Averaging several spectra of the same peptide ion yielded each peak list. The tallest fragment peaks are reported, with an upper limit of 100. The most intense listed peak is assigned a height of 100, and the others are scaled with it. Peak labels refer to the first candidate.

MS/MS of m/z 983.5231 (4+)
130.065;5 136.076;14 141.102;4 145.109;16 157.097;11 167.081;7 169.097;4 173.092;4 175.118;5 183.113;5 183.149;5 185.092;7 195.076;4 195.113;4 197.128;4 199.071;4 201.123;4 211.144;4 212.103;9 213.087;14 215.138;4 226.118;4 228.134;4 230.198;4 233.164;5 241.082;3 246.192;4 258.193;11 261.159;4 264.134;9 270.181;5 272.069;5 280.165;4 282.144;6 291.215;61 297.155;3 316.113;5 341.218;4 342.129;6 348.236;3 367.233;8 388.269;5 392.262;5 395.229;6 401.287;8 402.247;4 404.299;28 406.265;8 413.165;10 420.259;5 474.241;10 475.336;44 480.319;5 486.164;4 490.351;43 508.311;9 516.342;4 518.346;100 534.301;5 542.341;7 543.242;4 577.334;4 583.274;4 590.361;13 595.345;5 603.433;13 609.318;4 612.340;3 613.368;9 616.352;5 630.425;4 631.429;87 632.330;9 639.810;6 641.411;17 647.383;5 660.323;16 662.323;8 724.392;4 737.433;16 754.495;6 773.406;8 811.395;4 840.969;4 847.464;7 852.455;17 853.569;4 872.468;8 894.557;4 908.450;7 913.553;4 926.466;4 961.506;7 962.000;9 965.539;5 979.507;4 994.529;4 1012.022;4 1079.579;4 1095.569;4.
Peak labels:
* 291.215 = y1 +K[iTRAQ4plex]
* 404.299 = y2 +L
* 475.336 = y3 +A
* 590.361 = y4 +D
* 737.433 = y5 +F
* 852.455 = y6 +D
* 965.539 = y7 +I
* 1079.579 = y8 +N
* 961.506 = y15^2+
* 1012.022 = y16^2+ +T
* 258.193 = b1 +[iTRAQ4plex]-L
* 518.346 = b3 +FI
* 631.429 = b4 +L
* 773.406 = y12-18^2+
* 894.557 = b7-18
* 230.198 = a1
* 490.351 = a3
* 603.433 = a4
* 157.097 = int PS-28
* 167.081 = int PS-18
* 183.113 = int SI-18
* 183.149 = int LP-28
* 185.092 = int PS
* 195.113 = int PP
* 201.123 = int SI
* 211.144 = int LP
* 212.103 = int PN
* 228.134 = int NI
* 233.164 = int FI-28
* 261.159 = int FI
* 264.134 = int PPS-18
* 282.144 = int PPS
* 395.229 = int LPPS
* 508.311 = int PPSII
* 595.345 = int PPSIIS
* 609.318 = int PNFLH
* 136.076 = imm Y
* 145.109 = intact tag
* 962.000 = y15^2+ iso1
Candidate: [iTRAQ4plex]-LFILPPSIISESC[Carbamidomethyl]GLHTPNFLHYANIDFDALK[iTRAQ4plex]
Estimated probability: 0.90
Mods: an iTRAQ 4-plex tag on the N-terminus, carbamidomethylation on C13 and an iTRAQ 4-plex tag on K32
Monoisotopic mass: 3930.0634 Da
Explained intensity: 64%

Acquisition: In terms of species, the sample is from Plasmodium falciparum. Spectra were acquired by HCD fragmentation.